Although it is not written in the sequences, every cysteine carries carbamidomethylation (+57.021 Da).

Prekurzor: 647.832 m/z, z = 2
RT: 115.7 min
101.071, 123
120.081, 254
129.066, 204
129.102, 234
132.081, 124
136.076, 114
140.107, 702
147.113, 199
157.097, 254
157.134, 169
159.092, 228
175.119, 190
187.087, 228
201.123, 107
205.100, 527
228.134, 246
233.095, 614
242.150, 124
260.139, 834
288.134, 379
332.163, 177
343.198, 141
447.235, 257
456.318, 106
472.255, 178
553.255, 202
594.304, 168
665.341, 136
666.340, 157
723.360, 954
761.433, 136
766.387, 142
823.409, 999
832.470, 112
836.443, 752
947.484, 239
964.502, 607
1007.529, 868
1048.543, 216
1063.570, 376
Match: TWK(+56.03)GTAFGGWK
ID confidence: probable
Modifications: propionylation on K3 | Molecular formula: C63H87N15O15 | Calculated mass: 1293.6506 Da | Backbone bonds with an ion: 7 of 10 | Precursor neutral mass: 1293.649 Da
Peak labels: 120.08 -> imm(F), 129.10 -> y1-H2O+, 147.11 -> y1+, 159.09 -> imm(W), 260.14 -> a2+, 288.13 -> b2+, 343.20 -> int. K(+56.03)GT, 447.24 -> y4+, 472.26 -> b3+, 594.30 -> y5+, 665.34 -> y6+, 766.39 -> y7+, 823.41 -> y8+, 1007.53 -> y9+

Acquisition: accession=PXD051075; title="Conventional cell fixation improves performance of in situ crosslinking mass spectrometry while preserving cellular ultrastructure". Organisms in this study: Escherichia coli and Homo sapiens. The sample: strain: A549; material: cells; treatment: no fixation; dose: 1 mM labeling reagent; time: 30 min labeling; medium: Ham's F-12K with 10% FBS. The digestion used trypsin. MS instrument: Orbitrap Eclipse | fragmentation: HCD.